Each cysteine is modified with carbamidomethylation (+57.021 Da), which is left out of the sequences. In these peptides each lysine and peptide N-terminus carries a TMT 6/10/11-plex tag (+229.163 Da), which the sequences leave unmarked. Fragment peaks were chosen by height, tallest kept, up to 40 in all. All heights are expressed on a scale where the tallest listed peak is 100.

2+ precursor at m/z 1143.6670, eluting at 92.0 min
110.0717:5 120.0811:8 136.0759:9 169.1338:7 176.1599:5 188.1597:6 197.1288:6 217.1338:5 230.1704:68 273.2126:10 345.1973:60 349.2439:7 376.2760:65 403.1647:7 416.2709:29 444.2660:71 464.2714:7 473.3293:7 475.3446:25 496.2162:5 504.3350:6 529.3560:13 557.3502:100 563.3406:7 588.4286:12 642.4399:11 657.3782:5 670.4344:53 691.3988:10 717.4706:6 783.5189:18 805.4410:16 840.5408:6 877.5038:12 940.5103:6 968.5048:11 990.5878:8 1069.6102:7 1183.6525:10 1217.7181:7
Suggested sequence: DVLILGGGDGGILCEIVK (very strong, 99%)
Share of listed intensity explained: 80%; Cleavages seen: 14 of 17; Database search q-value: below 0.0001; Protein: Spermine synthase (Sms, P97355); Precursor neutral mass: 2285.319 Da; Order not shown by the fragments: G7-D9
Fragment matches: 557.3502 = b3, 444.2660 = b2, 230.1704 = intact tag, 376.2760 = y1, 345.1973 = b1, 670.4344 = b4, 416.2709 = a2, 475.3446 = y2, 783.5189 = b5, 529.3560 = a3, 588.4286 = y3, 877.5038 = y5, 642.4399 = a4, 1183.6525 = b11, 990.5878 = y6, 1069.6102 = b9, 403.1647 = int(LCE), 1217.7181 = y9, 840.5408 = b6, 717.4706 = y4

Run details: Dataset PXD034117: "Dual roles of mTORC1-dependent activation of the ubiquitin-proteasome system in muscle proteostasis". The sample derives from Mus musculus. Recorded for this sample: material: skeletal muscle. Protein digestion was performed with trypsin. Mass spectrometer: Q Exactive HF.